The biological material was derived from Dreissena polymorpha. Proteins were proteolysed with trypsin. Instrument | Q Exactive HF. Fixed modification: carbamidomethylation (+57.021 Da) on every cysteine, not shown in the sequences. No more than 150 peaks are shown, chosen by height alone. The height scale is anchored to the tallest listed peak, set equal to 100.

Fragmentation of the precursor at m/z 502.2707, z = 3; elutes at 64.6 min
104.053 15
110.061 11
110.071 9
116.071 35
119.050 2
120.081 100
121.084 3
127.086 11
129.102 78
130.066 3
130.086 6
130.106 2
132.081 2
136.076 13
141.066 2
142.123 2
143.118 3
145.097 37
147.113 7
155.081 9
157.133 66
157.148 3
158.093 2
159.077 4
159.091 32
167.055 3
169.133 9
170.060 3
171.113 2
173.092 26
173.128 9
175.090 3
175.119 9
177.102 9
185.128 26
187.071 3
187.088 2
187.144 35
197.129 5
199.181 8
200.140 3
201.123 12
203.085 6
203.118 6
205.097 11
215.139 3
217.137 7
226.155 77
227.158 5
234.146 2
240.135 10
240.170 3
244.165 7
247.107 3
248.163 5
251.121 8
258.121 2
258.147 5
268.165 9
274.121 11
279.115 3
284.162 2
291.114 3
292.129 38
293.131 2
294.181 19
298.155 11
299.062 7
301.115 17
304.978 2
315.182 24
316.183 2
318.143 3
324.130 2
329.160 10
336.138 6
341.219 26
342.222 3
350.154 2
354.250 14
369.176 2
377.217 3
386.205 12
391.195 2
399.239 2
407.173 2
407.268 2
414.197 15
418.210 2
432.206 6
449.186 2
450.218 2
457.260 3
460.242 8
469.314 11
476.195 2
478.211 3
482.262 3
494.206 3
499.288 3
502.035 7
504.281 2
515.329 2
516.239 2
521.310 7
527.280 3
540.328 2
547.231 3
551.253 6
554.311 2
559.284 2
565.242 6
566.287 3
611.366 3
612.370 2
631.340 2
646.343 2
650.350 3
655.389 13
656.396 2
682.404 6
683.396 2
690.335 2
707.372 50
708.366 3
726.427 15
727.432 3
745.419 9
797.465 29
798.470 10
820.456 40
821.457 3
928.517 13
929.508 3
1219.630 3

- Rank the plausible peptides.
  1. ATISGFMAAWKPKP: 99%

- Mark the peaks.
  116.07 (y1); 244.17 (y2); 341.22 (y3); 171.11 (y3^2+); 469.31 (y4); 655.39 (y5); 726.43 (y6); 797.47 (y7); 399.24 (y7^2+); 928.52 (y8); 1219.63 (y11); 173.09 (b2); 226.16 (y2-H2O); 155.08 (b2-H2O); 268.17 (b3-H2O); 559.28 (b6-H2O); 690.34 (b7-H2O); 145.10 (a2); 240.14 (internal ISG-H2O); 258.15 (internal ISG); 274.12 (internal MAA); 292.13 (internal SGF); 329.16 (internal AAW); 336.14 (internal GFM); 350.15 (internal FMA); 354.25 (internal KPK); 407.17 (internal GFMA); 540.33 (internal WKPK); 104.05 (imm(M)); 120.08 (imm(F)); 159.09 (imm(W)); 121.08 (imm(F) isotope); 227.16 (y2-H2O isotope); 293.13 (internal SGF isotope); 342.22 (y3 isotope); 656.40 (y5 isotope); 727.43 (y6 isotope); 798.47 (y7 isotope)